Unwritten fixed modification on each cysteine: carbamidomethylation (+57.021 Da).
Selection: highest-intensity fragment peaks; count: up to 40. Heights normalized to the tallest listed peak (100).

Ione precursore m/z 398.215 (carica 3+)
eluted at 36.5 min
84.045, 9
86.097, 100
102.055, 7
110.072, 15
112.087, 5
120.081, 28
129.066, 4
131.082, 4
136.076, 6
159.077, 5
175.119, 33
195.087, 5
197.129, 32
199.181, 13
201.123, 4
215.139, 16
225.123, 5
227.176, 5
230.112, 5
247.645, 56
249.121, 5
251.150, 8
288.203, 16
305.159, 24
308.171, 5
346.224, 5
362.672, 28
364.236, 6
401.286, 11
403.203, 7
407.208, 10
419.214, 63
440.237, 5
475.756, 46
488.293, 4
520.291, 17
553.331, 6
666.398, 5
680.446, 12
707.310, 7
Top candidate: ELLLDDYRR, 99%
PTMs: none; Molecular formula: C52H85N15O17; Bonds covered: 6 of 8; Protein: Non-ribosomal peptide synthetase (FRAAL4157, Q0RI72); Position in protein: 872-880; Organism: Frankia alni; Measured neutral mass: 1191.623 Da
Fragment matches: 84.045 [E-H2O immonium] | 86.097 [L/I immonium] | 102.055 [a1] | 112.087 [R-NH3 immonium] | 136.076 [Y immonium] | 175.119 [y1] | 199.181 [int. LL-CO] | 215.139 [a2] | 225.123 [b2-H2O] | 227.176 [int. LL] | 247.645 [y3²⁺] | 305.159 [y4²⁺] | 362.672 [y5²⁺] | 419.214 [y6²⁺] | 475.756 [y7²⁺] | 707.310 [y5-NH3]

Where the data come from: The origin of the sample is Frankia alni ACN14a. The protease used was trypsin. Mass spectrometer: Q Exactive.